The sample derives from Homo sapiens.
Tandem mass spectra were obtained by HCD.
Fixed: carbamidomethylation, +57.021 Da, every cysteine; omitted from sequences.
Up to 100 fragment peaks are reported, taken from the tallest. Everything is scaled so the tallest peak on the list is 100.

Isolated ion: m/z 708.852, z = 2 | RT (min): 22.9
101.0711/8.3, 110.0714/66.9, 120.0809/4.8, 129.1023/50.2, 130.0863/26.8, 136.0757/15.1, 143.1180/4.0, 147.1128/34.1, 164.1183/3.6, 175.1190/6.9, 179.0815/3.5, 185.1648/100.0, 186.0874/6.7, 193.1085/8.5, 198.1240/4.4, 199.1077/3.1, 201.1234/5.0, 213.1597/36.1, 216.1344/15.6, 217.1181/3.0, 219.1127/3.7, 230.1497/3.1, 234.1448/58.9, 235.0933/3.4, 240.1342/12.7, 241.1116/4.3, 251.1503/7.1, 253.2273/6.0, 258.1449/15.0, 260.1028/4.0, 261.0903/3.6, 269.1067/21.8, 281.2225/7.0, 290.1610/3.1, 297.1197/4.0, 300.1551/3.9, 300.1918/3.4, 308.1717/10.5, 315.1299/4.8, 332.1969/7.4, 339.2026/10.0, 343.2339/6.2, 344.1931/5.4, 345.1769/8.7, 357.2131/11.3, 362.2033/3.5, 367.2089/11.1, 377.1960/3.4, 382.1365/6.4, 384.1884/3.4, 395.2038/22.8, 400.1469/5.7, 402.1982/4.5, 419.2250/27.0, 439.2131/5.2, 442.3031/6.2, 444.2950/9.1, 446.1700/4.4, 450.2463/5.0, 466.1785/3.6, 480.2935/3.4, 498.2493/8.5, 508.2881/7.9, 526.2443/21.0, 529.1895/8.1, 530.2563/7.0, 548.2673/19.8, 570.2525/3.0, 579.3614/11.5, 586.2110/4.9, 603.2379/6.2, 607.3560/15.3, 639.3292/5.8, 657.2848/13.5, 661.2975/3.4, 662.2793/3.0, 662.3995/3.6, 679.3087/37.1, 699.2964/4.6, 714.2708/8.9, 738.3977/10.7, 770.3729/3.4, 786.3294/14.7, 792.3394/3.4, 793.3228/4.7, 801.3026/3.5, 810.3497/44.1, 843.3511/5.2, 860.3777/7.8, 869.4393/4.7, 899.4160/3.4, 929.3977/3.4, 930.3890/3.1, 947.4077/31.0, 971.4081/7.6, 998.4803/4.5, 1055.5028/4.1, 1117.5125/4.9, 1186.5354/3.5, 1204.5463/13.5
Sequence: VLSGLHMMEGQSK [99%]
Modified residues: none; Molecular formula: C59H101N17O19S2; Share of listed intensity explained: 75%; Protein: ADP-dependent glucokinase (ADPGK, Q9BRR6); Residues: 259-271; Residues the ladder does not order: V1-L2
Matched peaks:
mz,ion
147.11,y(1)
234.14,y(2)
362.20,y(3)
419.23,y(4)
548.27,y(5)
679.31,y(6)
810.35,y(7)
947.41,y(8)
1117.51,y(10)
1204.55,y(11)
213.16,b(2)
300.19,b(3)
357.21,b(4)
607.36,b(6)
738.40,b(7)
869.44,b(8)
998.48,b(9)
1055.50,b(10)
129.10,y(1)-H2O
130.09,y(1)-NH3
216.13,y(2)-H2O
217.12,y(2)-NH3
344.19,y(3)-H2O
345.18,y(3)-NH3
402.20,y(4)-NH3
530.26,y(5)-H2O
661.30,y(6)-H2O
662.28,y(6)-NH3
792.34,y(7)-H2O
793.32,y(7)-NH3
929.40,y(8)-H2O
930.39,y(8)-NH3
1186.54,y(11)-H2O
339.20,b(4)-H2O
185.16,a(2)
579.36,a(6)
186.09,internal-GQ
201.12,internal-LS
240.13,internal-LSG-H2O
241.11,internal-HM-CO
251.15,internal-LH
258.14,internal-LSG
261.09,internal-ME
269.11,internal-HM
297.12,internal-EGQ-H2O
308.17,internal-GLH
315.13,internal-EGQ
395.20,internal-SGLH
400.15,internal-HMM
439.21,internal-GLHM
446.17,internal-MEGQ
529.19,internal-HMME
101.07,Q immonium
110.07,H immonium